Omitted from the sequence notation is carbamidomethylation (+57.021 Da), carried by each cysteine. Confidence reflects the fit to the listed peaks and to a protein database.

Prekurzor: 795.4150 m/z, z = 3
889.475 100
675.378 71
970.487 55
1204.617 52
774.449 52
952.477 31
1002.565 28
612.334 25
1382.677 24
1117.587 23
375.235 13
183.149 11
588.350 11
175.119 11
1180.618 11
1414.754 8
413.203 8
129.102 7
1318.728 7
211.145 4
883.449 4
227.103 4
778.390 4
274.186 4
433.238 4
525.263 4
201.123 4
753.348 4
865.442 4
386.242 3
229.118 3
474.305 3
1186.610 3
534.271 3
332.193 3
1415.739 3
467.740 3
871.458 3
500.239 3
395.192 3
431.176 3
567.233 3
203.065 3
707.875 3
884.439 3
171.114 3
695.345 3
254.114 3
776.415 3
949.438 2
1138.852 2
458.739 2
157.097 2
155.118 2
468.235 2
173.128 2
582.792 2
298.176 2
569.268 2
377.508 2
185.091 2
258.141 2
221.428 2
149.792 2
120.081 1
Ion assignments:
m/z 175.119: y1 +R
m/z 274.186: y2 +V
m/z 375.235: y3 +T
m/z 474.305: y4 +V
m/z 588.350: y5 +N
m/z 675.378: y6 +S
m/z 774.449: y7 +V
m/z 889.475: y8 +D
m/z 1002.565: y9 +L
m/z 1117.587: y10 +D
m/z 1204.617: y11 +S
m/z 1414.754: y13 +PL
m/z 707.875: y13 2+
m/z 386.242: b4
m/z 612.334: b6 +PE
m/z 883.449: b9 +PSS
m/z 970.487: b10 +S
m/z 534.271: b11 2+ +P
m/z 1180.618: b12 +L
m/z 1382.677: b14 +SD
m/z 871.458: y8-H2O
m/z 1186.610: y11-H2O
m/z 211.145: b2-NH3
m/z 865.442: b9-H2O
m/z 952.477: b10-H2O
m/z 525.263: b11-H2O 2+
m/z 157.097: SP-CO internal
m/z 171.114: VA internal
m/z 173.128: LS-CO internal
m/z 185.091: SP internal
m/z 201.123: LS internal
m/z 203.065: SD internal
m/z 227.103: PE internal
m/z 229.118: DL internal
m/z 298.176: SPL internal
m/z 413.203: PLSD internal
m/z 431.176: SDLD internal
Top candidate: KVASPEPSSSPLSDLDVSNVTVR - 99%
Modified residues: none | Molecular formula: C101H170N28O38 | Calculated mass: 2383.2231 Da | Precursor mass error: +0.0 ppm | Explained intensity: 87% | Backbone bonds with an ion: 16 of 22 | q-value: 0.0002 | Protein: Condensin complex subunit 3 (LOC113502750, A0A7E5WHQ5) | Position in protein: 1092-1114 | Species: Trichoplusia ni | Precursor neutral mass: 2383.223 Da | Residues the ladder does not order: K1-S4, P5-E6, P7-S9

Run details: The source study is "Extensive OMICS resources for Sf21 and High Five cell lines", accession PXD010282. The study's record names Spodoptera frugiperda and Trichoplusia ni. Sample conditions: strain: High Five; material: cells; extract: tryptic peptides, high pH reversed-phase prefractionated; method: MaxQuant Andromeda peak list, HCD FTMS. The protein sample was treated with trypsin for digestion. Fragment peaks have been charge-reduced to 1+ wherever their charge could be determined.